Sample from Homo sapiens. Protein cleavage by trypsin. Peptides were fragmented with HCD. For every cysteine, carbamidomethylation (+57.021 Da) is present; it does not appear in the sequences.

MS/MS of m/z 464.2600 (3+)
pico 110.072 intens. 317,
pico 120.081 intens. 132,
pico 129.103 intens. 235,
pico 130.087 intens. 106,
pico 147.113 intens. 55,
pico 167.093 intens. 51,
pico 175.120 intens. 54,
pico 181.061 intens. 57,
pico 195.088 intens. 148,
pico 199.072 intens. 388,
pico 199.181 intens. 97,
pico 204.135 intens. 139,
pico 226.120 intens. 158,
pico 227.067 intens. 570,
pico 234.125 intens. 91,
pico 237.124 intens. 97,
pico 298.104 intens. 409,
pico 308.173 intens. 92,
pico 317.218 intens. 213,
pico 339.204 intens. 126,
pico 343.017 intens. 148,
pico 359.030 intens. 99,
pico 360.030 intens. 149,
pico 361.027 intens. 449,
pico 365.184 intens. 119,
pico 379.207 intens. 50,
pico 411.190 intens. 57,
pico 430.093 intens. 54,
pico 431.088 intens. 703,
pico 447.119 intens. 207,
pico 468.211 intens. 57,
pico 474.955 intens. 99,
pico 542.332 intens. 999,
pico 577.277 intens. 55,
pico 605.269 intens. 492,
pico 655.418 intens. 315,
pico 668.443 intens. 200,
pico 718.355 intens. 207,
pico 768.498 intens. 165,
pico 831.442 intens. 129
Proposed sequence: (ac)-SDALGHILPQLGK
Confidence in the match: firm, 99%
Runners-up: none
Mods: acetylation on the N-terminus | Chemical formula: C62H103N17O19 | Precursor error: -2.5 ppm | Matched intensity: 61% | From protein: Phosphatidate phosphatase LPIN3 (LPIN3, Q9BQK8) | Species: Homo sapiens | Observed mass: 1389.758 Da | Stretches of unproven order: S1-H6, P9-Q10
Peak labels: 110.072 = immonium H, 129.103 = y1-H2O, 130.087 = y1-NH3, 147.113 = y1, 167.093 = internal-GH-CO, 195.088 = internal-GH, 204.135 = y2, 226.120 = internal-PQ, 227.067 = b2-H2O, 298.104 = b3-H2O, 308.173 = internal-LGH, 317.218 = y3, 339.204 = internal-LPQ, 379.207 = internal-ALGH, 411.190 = b4-H2O, 468.211 = b5-H2O, 542.332 = y5, 605.269 = b6-H2O, 655.418 = y6, 718.355 = b7-H2O, 768.498 = y7, 831.442 = b8-H2O